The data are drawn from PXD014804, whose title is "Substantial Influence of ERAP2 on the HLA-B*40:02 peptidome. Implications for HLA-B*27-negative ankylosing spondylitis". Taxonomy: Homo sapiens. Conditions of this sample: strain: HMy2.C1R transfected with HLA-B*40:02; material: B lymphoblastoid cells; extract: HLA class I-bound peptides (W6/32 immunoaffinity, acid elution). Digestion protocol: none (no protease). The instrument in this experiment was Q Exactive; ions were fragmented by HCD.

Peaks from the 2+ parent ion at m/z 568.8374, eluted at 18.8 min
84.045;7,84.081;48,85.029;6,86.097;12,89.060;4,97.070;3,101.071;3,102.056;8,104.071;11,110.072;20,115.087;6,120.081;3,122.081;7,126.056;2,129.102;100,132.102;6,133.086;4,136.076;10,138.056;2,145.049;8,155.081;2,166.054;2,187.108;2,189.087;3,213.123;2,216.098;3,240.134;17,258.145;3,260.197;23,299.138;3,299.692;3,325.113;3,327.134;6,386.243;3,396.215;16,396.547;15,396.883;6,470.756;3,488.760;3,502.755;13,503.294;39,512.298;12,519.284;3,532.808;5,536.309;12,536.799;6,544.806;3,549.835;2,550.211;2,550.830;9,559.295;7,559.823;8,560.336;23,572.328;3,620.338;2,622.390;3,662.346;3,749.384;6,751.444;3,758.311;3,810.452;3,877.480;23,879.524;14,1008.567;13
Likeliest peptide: KEKEFSKKL, probability 99%
Mass error: +0.1 ppm
Matched intensity: 40%
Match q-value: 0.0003
Protein's organism: Homo sapiens
Residues whose order the peaks leave open: none
Ions assigned: 84.045 immonium E-H2O; 84.081 immonium K-NH3; 86.097 immonium L/I; 102.056 immonium E; 120.081 immonium F; 132.102 y1; 240.134 b2-H2O; 258.145 b2; 260.197 y2; 386.243 b3; 503.294 b8(2+); 559.823 prec-H2O(2+); 622.390 y5; 662.346 b5; 749.384 b6; 751.444 y6; 877.480 b7; 879.524 y7; 1008.567 y8